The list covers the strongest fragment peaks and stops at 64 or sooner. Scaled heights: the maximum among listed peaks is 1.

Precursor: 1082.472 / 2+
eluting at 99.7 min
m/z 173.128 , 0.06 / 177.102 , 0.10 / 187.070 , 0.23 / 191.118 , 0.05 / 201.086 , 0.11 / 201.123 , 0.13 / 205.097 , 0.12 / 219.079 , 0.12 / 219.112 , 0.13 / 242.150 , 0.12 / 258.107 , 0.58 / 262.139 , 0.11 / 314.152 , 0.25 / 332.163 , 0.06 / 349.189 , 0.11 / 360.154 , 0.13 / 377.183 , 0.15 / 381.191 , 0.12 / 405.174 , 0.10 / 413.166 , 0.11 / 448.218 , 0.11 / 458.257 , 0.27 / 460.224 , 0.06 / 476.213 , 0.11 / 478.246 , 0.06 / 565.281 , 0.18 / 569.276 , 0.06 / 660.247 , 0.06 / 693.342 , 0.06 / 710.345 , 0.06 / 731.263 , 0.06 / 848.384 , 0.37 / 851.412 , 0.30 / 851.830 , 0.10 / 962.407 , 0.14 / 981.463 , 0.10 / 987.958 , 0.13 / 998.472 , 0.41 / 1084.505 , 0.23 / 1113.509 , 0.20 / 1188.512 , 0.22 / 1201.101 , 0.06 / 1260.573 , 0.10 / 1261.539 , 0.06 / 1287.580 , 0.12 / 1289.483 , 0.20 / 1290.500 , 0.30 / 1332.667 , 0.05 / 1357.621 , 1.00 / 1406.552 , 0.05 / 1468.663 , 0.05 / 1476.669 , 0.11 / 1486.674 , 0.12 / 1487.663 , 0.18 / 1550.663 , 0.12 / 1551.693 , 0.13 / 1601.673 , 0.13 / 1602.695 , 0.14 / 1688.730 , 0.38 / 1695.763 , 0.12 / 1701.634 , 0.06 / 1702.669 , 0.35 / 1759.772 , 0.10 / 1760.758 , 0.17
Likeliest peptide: GEAFASDEPFDFGTQSTTEK, probability 0.99
Modifications: none
Chemical formula: C94H134N22O37
Theoretical neutral mass: 2162.9280 Da
From protein: Atypical kinase COQ8A, mitochondrial (COQ8A, Q8NI60)
Residues: 567-586
Species: Homo sapiens
Observed mass: 2162.929 Da
Stretches of unproven order: G1-E2, G13-T14, T17-K20
Fragment assignments:
177.102,int(FG-CO)
187.070,b2
191.118,int(AF-CO)
201.086,int(EA)
205.097,int(FG)
219.112,int(AF)
258.107,b3
360.154,int(PFD)
377.183,a4
405.174,b4
448.218,a5
476.213,b5
478.246,y4
565.281,y5
693.342,y6
851.412,y8
981.463,y9-NH3
998.472,y9
1113.509,y10
1260.573,y11
1357.621,y12
1468.663,y13-H2O
1486.674,y13
1601.673,y14
1688.730,y15
1759.772,y16

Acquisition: Taxonomy: Homo sapiens. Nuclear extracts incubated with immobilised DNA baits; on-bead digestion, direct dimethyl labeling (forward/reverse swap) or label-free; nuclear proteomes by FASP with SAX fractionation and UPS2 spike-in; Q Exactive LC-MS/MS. Experimental condition: strain: K562; treatment: none (nuclear proteome); extract: nuclear extract, FASP digest; method: label-free, SAX fractionation; fraction: SAX pH 3. Frag. method: HCD.